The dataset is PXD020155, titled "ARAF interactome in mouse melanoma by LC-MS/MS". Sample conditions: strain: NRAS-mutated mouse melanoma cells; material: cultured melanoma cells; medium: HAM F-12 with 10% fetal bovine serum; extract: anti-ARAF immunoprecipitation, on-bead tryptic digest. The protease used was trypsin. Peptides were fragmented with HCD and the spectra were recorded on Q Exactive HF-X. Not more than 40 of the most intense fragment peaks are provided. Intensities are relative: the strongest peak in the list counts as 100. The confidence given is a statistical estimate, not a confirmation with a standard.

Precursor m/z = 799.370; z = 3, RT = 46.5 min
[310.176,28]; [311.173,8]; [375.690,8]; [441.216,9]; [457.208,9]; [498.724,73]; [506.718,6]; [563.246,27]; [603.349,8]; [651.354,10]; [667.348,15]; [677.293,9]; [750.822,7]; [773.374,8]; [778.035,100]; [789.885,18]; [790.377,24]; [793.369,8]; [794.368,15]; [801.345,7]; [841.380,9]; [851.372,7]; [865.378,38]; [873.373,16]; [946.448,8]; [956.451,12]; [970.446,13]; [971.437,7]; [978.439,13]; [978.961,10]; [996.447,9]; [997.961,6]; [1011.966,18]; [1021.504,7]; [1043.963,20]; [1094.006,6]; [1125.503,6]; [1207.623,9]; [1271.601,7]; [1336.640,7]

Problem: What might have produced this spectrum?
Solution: RRGHNEMDEPMFTQPLM(ox)YK
Confidence in the match: 0.99
Could also be: n/a

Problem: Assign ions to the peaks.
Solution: 778.035 p-CH4SO 3+ | 498.724 b8 2+ | 865.378 b14 2+ | 310.176 y2 | 563.246 b9 2+ | 1043.963 b17 2+ | 667.348 y5 | 970.446 b16 2+ | 978.439 b8-H2O | 677.293 b11 2+ | 457.208 y3 | 996.447 b8 | 1207.623 y10-CH4SO | 441.216 b7 2+ | 603.349 y5-CH4SO | 311.173 b5 2+ | 793.369 p-H2O 3+ | 375.690 b6 2+ | 750.822 b12 2+ | 1271.601 y10 | 801.345 b13 2+

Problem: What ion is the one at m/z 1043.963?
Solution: The peak at m/z 1043.963 belongs to b17 2+, i.e. the first 17 residues (RRGHNEMDEPMFTQPLM), charge 2+.

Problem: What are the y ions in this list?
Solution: y2, y3, y5 and y10.

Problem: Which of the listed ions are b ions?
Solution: b5, b6, b7, b8, b9, b11, b12, b13, b14, b16 and b17.